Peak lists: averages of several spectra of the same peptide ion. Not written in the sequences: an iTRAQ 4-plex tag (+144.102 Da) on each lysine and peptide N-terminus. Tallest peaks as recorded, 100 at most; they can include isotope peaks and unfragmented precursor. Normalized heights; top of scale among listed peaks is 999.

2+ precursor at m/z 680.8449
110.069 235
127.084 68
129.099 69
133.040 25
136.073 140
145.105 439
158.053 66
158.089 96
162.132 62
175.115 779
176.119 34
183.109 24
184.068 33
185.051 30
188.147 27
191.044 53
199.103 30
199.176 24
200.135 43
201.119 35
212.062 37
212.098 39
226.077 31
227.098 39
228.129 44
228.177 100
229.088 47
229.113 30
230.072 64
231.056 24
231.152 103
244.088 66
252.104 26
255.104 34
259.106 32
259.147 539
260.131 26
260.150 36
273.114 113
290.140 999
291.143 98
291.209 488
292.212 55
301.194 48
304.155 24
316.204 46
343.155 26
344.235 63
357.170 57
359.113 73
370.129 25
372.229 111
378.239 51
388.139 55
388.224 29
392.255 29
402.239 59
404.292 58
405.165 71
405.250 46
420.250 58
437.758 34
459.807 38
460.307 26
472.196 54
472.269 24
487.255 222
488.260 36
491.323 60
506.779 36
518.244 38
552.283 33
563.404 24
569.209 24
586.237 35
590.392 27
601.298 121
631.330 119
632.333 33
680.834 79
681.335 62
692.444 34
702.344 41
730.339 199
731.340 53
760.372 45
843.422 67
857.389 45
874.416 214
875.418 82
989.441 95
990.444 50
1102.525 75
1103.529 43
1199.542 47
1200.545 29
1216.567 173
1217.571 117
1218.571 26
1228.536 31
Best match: NIDNELIDDR - 99%
Modifications: only the fixed ones | Molecular formula: C53[13C]3H93N16[15N]O22 | Theoretical neutral mass: 1359.6752 Da | Matched intensity: 64% | Residues the ladder does not order: none
Annotation: cleaved tag (145.105), y1-NH3 (158.089), y1 (175.115), y1 isotope (176.119), internal ID-CO (201.119), internal NE-H2O (226.077), internal ID (229.113), internal DN (230.072), internal DD (231.056), a1 (231.152), internal NE (244.088), b1 (259.147), b1 isotope (260.150), y2-NH3 (273.114), y2 (290.140), y2 isotope (291.143), internal IDN (343.155), a2 (344.235), internal NEL (357.170), internal DNE (359.113), b2 (372.229), y3-NH3 (388.139), y3 (405.165), internal IDNE (472.196), b3 (487.255), b3 isotope (488.260), y4 (518.244), b4 (601.298), y5 (631.330), y5 isotope (632.333), prec(2+) (680.834), prec(2+) isotope (681.335), a5 (702.344), b5 (730.339), b5 isotope (731.340), y6 (760.372), b6 (843.422), y7-NH3 (857.389), y7 (874.416), y7 isotope (875.418), y8 (989.441), y8 isotope (990.444), y9 (1102.525), y9 isotope (1103.529)

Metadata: The sample comes from Plasmodium falciparum. The data were collected using HCD fragmentation.